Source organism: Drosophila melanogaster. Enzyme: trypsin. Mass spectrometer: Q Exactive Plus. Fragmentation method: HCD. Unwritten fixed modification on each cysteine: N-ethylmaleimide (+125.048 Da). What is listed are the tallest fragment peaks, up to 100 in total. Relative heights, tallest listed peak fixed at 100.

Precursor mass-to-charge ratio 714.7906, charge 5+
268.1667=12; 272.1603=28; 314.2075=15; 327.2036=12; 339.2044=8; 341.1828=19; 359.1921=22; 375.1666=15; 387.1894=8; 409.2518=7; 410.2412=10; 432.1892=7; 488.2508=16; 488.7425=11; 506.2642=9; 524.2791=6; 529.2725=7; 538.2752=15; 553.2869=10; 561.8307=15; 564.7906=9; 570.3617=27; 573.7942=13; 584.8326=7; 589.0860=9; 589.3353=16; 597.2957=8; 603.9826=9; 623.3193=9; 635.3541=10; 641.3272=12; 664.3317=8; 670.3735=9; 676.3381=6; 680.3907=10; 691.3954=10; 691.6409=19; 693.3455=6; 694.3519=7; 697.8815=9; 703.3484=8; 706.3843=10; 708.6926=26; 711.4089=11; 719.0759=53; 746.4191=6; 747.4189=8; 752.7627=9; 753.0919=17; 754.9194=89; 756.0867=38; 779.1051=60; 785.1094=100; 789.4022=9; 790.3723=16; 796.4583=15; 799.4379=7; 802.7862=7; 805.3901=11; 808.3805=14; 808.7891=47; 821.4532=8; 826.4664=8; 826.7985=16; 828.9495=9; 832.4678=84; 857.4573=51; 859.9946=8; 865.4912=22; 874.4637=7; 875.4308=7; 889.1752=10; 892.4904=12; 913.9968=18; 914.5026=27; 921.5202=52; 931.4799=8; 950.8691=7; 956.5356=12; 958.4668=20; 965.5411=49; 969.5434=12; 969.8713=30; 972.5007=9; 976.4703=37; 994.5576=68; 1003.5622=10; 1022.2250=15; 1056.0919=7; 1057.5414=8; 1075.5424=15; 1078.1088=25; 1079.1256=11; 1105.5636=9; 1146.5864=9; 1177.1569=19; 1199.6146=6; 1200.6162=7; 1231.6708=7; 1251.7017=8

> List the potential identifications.
SALSFGTGSPAVAAPTPKPNPLSAVEKPTPEPTKPK
Estimated confidence: confident
Runners-up: none

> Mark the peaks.
int. PAV = 268.1667; b3 = 272.1603; int. TPK = 327.2036; int. PAVA = 339.2044; b4-H2O = 341.1828; b4 = 359.1921; int. SAVE = 387.1894; int. PAVAA = 410.2412; b5-H2O = 488.2508; b5 = 506.2642; y10²⁺ = 561.8307; y5 = 570.3617; int. PTPKPN = 635.3541; b7 = 664.3317; b8-H2O = 703.3484; y13²⁺ = 711.4089; y20³⁺ = 719.0759; y21³⁺ = 752.7627; y21³⁺ M+1 = 753.0919; y14²⁺ = 754.9194; y22³⁺ = 785.1094; b9-H2O = 790.3723; y7 = 796.4583; b9 = 808.3805; y23³⁺ = 808.7891; y24³⁺ = 832.4678; y16²⁺ = 859.9946; y25³⁺ = 865.4912; y26³⁺ = 889.1752; y27³⁺ = 921.5202; y18-H2O²⁺ = 956.5356; b11-H2O = 958.4668; y18²⁺ = 965.5411; y29³⁺ = 969.5434; y29³⁺ M+1 = 969.8713; b11 = 976.4703; y9 = 994.5576; y31³⁺ = 1022.2250; b12-H2O = 1057.5414; b12 = 1075.5424; y20²⁺ = 1078.1088; b13 = 1146.5864; y22²⁺ = 1177.1569; b14-H2O = 1199.6146; b14-H2O M+1 = 1200.6162; y11 = 1251.7017